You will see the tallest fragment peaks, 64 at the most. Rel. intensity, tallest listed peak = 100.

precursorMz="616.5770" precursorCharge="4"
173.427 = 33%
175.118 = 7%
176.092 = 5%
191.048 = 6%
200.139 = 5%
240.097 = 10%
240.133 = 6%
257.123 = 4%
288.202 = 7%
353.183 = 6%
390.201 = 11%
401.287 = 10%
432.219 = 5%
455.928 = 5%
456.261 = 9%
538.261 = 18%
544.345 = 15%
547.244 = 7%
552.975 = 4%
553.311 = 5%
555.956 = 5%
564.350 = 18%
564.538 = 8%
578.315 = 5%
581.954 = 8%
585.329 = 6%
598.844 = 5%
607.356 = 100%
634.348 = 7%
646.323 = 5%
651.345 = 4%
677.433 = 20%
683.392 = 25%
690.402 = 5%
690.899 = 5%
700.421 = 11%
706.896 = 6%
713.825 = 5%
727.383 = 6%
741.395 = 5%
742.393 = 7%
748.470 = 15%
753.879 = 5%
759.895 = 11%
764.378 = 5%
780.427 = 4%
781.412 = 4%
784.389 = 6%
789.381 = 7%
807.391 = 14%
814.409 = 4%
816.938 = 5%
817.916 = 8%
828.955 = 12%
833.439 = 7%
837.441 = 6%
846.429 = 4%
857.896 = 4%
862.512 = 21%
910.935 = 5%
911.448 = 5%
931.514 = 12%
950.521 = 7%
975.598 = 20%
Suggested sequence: AKIYESDPFARLDQEGVGQLVK 90%
Modifications: none
Elemental formula: C110H175N29O35
Calculated mass: 2462.2805 Da
Residues whose order the peaks leave open: A1-K2, I3-D7, A10-D13, E15-G16, G18-K22
Annotation:
b2: 200.139
y5: 544.345
y15+++: 552.975
y15+++ isotope: 553.311
y13++: 706.896
b13++: 753.879
y14++: 780.427
b7-H2O: 789.381
b7: 807.391
b14++: 817.916
y15++: 828.955
b16++: 910.935

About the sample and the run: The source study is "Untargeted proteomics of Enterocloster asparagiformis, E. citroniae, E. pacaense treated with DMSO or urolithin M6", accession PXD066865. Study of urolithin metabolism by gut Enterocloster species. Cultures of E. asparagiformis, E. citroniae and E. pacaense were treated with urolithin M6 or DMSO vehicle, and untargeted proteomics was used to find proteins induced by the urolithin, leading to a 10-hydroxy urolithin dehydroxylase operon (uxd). Conditions of this sample: material: cell lysate; treatment: vehicle (DMSO); time: 4 h. Digestion enzyme: trypsin. Instrument of acquisition: Orbitrap Fusion.